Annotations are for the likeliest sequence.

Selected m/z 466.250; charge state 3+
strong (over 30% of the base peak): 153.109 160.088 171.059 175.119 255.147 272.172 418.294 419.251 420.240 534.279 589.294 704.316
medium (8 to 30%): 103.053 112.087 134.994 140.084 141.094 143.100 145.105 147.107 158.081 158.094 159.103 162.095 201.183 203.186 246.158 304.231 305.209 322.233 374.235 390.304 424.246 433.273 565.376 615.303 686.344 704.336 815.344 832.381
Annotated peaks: 112.087: R-NH3 immonium | 158.094: y1-NH3 | 175.119: y1 | 255.147: y2-NH3 | 272.172: y2 | 390.304: a1 | 418.294: b1 | 589.294: y5 | 704.316: y6 | 815.344: y7-NH3 | 832.381: y7
Suggested sequence: [iTRAQ8plex]-LFQDSTEPR 0.99
Modified residues: an iTRAQ 8-plex tag on the N-terminus | Calculated mass: 1395.7301 Da | Intensity explained: 39% | Bond coverage: 6 of 8 | From protein: 182 kDa tankyrase-1-binding protein (Tnks1bp1, P58871) | Protein positions: 1597-1605 | Measured neutral mass: 1395.728 Da

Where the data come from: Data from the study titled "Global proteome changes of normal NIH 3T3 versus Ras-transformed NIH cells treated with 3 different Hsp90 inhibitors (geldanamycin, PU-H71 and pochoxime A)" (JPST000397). organism=Mus musculus. Recorded for this sample: material: cultured fibroblast cells; time: 24 h treatment; medium: DMEM with 10% fetal bovine serum; mixed in run: normal NIH-3T3 and Ras-transformed NIH-3T3 cells treated with vehicle (DMSO), geldanamycin, PU-H71 or pochoxime A. Digestion: trypsin. Note that the instrument was TripleTOF 5600.